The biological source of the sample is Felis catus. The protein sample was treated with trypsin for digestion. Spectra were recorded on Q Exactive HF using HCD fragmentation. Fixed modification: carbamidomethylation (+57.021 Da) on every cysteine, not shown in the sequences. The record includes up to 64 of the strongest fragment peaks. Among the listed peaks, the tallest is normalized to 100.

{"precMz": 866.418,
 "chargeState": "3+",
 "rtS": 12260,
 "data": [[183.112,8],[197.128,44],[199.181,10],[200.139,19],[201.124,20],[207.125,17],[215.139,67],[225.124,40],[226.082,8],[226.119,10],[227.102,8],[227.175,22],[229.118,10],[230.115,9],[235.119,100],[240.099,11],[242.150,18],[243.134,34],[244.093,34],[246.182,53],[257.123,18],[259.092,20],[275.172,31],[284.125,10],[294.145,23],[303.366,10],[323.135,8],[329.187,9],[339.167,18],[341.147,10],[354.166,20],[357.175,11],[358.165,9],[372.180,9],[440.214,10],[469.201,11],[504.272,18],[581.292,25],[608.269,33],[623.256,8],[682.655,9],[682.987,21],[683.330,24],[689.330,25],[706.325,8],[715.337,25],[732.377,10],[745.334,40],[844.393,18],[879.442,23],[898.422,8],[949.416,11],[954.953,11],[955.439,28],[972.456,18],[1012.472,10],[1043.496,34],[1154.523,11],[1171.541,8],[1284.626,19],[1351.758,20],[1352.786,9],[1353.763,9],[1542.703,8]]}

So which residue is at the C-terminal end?
Lysine, K.

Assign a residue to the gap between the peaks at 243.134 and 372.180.
That is a gap of 129.046, so it matches glutamate (E) (residue mass 129.043).

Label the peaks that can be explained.
- y3 +GAK, 275.172
- y6 +SMD, 608.269
- y7 +H, 745.334
- y8 +V, 844.393
- y9 +Q, 972.456
- y10 +A, 1043.496
- y11 +Q, 1171.541
- y12 +L, 1284.626
- y14 +EE, 1542.703
- b2 +EL, 243.134
- b3 +E, 372.180
- y2-H2O, 200.139
- y2-NH3, 201.124
- y9-NH3, 955.439
- y11-NH3, 1154.523
- b2-H2O, 225.124
- b3-H2O, 354.166
- b4-NH3, 469.201
- b5-H2O, 581.292
- a2, 215.139
- internal DGA, 244.093
- internal LEN-H2O, 339.167
- internal LEN, 357.175

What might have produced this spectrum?
ELENLQQTVEELQAQVHSMDGAK
Chance of being right: 0.99
Not ruled out: none in contention